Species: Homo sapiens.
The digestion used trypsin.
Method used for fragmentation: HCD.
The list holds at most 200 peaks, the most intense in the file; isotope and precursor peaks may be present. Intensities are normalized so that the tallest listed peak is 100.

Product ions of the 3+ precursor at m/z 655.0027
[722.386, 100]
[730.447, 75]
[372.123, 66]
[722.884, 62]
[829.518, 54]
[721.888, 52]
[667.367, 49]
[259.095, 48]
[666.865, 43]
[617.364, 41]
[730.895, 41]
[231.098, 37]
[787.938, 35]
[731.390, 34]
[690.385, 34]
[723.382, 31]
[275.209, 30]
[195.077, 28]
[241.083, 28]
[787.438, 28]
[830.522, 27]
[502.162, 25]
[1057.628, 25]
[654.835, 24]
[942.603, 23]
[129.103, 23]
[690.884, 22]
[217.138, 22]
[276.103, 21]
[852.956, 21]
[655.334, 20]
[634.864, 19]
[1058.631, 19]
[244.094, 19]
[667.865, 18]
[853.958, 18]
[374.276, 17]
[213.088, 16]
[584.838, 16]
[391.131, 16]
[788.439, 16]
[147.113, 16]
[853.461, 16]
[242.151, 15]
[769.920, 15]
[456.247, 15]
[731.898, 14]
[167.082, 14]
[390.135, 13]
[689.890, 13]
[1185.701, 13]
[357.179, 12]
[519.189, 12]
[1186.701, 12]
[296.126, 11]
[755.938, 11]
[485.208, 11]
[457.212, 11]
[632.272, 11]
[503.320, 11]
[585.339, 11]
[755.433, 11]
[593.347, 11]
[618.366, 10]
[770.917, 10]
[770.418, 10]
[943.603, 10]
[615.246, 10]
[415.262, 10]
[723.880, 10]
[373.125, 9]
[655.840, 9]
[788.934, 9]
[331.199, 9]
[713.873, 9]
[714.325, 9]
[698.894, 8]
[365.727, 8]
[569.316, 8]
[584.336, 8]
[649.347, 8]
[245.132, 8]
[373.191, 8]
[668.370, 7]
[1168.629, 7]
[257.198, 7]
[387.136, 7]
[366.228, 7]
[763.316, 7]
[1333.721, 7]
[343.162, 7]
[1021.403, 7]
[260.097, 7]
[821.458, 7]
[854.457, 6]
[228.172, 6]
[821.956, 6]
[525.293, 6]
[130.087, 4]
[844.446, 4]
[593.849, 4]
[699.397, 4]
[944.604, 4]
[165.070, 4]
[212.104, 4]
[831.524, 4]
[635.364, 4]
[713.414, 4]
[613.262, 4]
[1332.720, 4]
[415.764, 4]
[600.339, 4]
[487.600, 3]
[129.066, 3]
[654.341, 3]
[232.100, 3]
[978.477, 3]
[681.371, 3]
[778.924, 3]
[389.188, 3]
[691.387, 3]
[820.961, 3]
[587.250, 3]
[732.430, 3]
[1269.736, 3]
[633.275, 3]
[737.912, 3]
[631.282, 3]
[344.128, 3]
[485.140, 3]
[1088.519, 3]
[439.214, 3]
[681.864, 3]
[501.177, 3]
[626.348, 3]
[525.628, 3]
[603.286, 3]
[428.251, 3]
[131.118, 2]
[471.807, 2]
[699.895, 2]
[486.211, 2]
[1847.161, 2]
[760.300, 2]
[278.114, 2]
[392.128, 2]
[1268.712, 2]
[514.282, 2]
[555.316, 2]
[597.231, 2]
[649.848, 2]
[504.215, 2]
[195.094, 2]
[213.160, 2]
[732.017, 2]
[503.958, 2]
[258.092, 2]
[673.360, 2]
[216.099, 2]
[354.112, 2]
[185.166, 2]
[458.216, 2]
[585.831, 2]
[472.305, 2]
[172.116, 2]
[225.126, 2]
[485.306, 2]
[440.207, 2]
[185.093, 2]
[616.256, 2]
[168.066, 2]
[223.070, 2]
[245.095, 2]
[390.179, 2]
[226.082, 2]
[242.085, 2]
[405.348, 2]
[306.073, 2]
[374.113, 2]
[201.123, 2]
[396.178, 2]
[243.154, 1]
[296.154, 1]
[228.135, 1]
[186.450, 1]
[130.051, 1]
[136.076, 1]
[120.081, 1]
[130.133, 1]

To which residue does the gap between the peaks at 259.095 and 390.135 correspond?
That is a gap of 131.040, so it matches methionine (M) (residue mass 131.040).

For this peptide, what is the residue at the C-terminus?
Lysine (K).

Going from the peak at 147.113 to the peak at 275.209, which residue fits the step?
The gap comes to 128.096. The residue that fits is lysine (K), residue mass 128.095.

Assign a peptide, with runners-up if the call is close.
* EEMLQM[+15.9949]QDIVLNEVKK - 0.99

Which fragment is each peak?
129.103 = y(1)-H2O | 130.087 = y(1)-NH3 | 147.113 = y(1) | 185.166 = int IV-CO | 213.160 = int IV | 216.099 = int QD-CO | 217.138 = int ML-CO | 228.135 = int LN | 228.172 = int VK | 231.098 = a(2) | 232.100 = a(2) M+1 | 241.083 = b(2)-H2O | 242.085 = b(2)-H2O M+1 | 242.151 = int LQ | 243.154 = int LQ M+1 | 244.094 = int QD | 245.095 = int QD M+1 | 245.132 = int ML | 257.198 = y(2)-H2O | 259.095 = b(2) | 260.097 = b(2) M+1 | 275.209 = y(2) | 276.103 = int QM[+15.9949] | 343.162 = int NEV | 357.179 = int QDI | 365.727 = y(6)(2+) | 366.228 = y(6)(2+) M+1 | 372.123 = b(3)-H2O | 373.125 = b(3)-H2O M+1 | 373.191 = int MLQ | 374.276 = y(3) | 389.188 = int LQM[+15.9949] | 390.135 = b(3) | 391.131 = int M[+15.9949]QD | 415.262 = y(7)(2+) | 415.764 = y(7)(2+) M+1 | 456.247 = int QDIV | 471.807 = y(8)(2+) | 472.305 = y(8)(2+) M+1 | 485.208 = b(4)-H2O | 485.306 = y(4)-H2O | 486.211 = b(4)-H2O M+1 | 503.320 = y(4) | 504.215 = int M[+15.9949]QDI | 519.189 = int QM[+15.9949]QD | 525.293 = y(13)(3+) | 525.628 = y(13)(3+) M+1 | 584.336 = y(10)-H2O(2+) | 584.838 = y(10)-NH3(2+) | 585.339 = y(10)-NH3(2+) M+1 | 593.347 = y(10)(2+) | 593.849 = y(10)(2+) M+1 | 600.339 = y(5)-NH3 | 603.286 = a(5) | 613.262 = b(5)-H2O | 617.364 = y(5) | 618.366 = y(5) M+1 | 631.282 = b(5) | 634.864 = y(11)-CH4SO(2+) | 635.364 = y(11)-CH4SO(2+) M+1 | 666.865 = y(11)(2+) | 667.367 = y(11)(2+) M+1 | 667.865 = y(11)(2+) M+2 | 668.370 = y(11)(2+) M+3 | 698.894 = y(12)-CH4SO(2+) | 699.397 = y(12)-CH4SO(2+) M+1 | 699.895 = y(12)-CH4SO(2+) M+2 | 721.888 = y(12)-H2O(2+) | 722.386 = y(12)-NH3(2+) | 722.884 = y(12)-NH3(2+) M+1 | 723.382 = y(12)-NH3(2+) M+2 | 723.880 = y(12)-NH3(2+) M+3 | 730.447 = y(6) | 730.895 = y(12)(2+) | 731.390 = y(12)(2+) M+1 | 731.898 = y(12)(2+) M+2 | 755.433 = y(13)-CH4SO(2+) | 755.938 = y(13)-CH4SO(2+) M+1 | 760.300 = b(6)-H2O | 778.924 = y(13)-NH3(2+) | 787.438 = y(13)(2+) | 787.938 = y(13)(2+) M+1 | 788.439 = y(13)(2+) M+2 | 788.934 = y(13)(2+) M+3 | 820.961 = y(14)-CH4SO(2+) | 829.518 = y(7) | 830.522 = y(7) M+1 | 831.524 = y(7) M+2 | 844.446 = y(14)-NH3(2+) | 852.956 = y(14)(2+) | 853.461 = y(14)(2+) M+1 | 853.958 = y(14)(2+) M+2 | 854.457 = y(14)(2+) M+3 | 942.603 = y(8) | 943.603 = y(8) M+1 | 944.604 = y(8) M+2 | 1021.403 = b(8) | 1057.628 = y(9) | 1058.631 = y(9) M+1 | 1332.720 = y(11)